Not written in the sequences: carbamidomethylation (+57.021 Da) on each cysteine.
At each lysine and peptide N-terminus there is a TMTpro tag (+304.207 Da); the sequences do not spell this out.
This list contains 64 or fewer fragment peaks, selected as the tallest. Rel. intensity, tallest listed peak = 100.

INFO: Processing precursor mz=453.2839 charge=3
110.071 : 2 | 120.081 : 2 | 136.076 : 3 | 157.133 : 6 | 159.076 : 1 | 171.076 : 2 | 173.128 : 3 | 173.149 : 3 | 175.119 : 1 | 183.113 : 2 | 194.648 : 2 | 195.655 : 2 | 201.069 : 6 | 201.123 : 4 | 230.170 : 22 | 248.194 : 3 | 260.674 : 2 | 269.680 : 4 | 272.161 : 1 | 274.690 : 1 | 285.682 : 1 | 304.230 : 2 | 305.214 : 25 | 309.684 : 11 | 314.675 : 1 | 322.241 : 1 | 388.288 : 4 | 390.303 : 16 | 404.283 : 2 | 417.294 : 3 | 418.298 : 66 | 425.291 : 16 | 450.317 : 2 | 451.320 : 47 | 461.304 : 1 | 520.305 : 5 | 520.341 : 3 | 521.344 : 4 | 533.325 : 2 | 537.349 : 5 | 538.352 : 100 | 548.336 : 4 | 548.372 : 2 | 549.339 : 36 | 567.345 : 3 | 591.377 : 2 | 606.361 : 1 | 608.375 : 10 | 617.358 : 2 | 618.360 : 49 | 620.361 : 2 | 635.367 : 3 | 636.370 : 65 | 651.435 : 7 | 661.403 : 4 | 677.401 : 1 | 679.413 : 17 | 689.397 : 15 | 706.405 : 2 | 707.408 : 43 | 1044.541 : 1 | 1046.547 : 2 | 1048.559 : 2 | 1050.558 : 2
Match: LMSAISK
Match probability: 99%
Modified residues: only the fixed ones
Share of listed intensity explained: 78%
Backbone bonds with an ion: 6 of 6
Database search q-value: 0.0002
Taxon: Homo sapiens
Annotation:
* 159.076 = internal SA
* 173.128 = internal IS-CO
* 183.113 = internal IS-H2O
* 201.123 = internal IS
* 260.674 = y2-H2O 2+
* 269.680 = y2 2+
* 272.161 = internal SAI
* 305.214 = cleaved tag
* 390.303 = a1
* 418.298 = b1
* 451.320 = y1
* 520.341 = y2-H2O
* 521.344 = a2
* 538.352 = y2
* 549.339 = b2
* 608.375 = a3
* 618.360 = b3-H2O
* 636.370 = b3
* 651.435 = y3
* 679.413 = a4
* 689.397 = b4-H2O
* 707.408 = b4

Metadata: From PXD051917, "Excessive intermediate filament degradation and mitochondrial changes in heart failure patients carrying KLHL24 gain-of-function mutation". Sample species: Homo sapiens. Enzyme used for proteolysis: trypsin. The mass spectrometer used was Orbitrap Exploris 480, with HCD as the fragmentation method.